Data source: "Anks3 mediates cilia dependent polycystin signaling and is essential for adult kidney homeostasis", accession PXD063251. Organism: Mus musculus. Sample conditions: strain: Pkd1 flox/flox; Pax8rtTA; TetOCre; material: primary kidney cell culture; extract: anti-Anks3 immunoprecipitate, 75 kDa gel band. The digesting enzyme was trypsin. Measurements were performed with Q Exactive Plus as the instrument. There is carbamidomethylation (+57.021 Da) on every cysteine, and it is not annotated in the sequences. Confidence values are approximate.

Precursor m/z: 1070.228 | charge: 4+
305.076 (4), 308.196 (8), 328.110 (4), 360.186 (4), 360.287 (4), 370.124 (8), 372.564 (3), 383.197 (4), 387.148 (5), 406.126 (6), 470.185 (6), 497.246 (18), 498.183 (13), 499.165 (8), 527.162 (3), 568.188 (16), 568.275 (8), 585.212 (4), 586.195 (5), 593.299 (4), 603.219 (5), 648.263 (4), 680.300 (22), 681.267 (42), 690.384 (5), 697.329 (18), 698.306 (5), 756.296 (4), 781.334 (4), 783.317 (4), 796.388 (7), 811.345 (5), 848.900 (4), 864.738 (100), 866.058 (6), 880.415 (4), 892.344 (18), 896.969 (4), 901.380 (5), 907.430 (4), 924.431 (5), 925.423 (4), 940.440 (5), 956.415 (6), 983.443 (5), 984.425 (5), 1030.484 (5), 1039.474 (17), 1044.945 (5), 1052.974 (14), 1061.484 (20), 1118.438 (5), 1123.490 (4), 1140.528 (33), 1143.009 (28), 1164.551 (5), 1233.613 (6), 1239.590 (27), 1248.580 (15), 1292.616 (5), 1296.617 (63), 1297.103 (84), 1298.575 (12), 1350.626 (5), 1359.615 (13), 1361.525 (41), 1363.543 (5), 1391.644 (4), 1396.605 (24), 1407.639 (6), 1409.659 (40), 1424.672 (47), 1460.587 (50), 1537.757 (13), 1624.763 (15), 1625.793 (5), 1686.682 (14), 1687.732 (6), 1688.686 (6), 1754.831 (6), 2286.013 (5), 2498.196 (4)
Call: [Acetyl]-M[Oxidation]DTSENRPENEVPEPPLPVADQVSNDERPEGGAEEEEK, 90%
PTMs: acetylation on the N-terminus and oxidation on M1
Molecular formula: C175H273N49O74S
Taxon: Mus musculus
Observed mass: 4276.883 Da
Fragment annotation:
m/z 1359.62: y12
m/z 680.30: y12++
m/z 1044.95: y19++
m/z 1143.01: y21++
m/z 1296.62: y24++
m/z 864.74: y24+++
m/z 1409.66: y26++
m/z 305.08: b2
m/z 406.13: b3
m/z 892.34: b7
m/z 1118.44: b9
m/z 1361.53: b11
m/z 681.27: b11++
m/z 1460.59: b12
m/z 1686.68: b14
m/z 308.20: PPL internal
m/z 387.15: GAEE internal
m/z 470.19: PENE internal
m/z 497.25: ENRP internal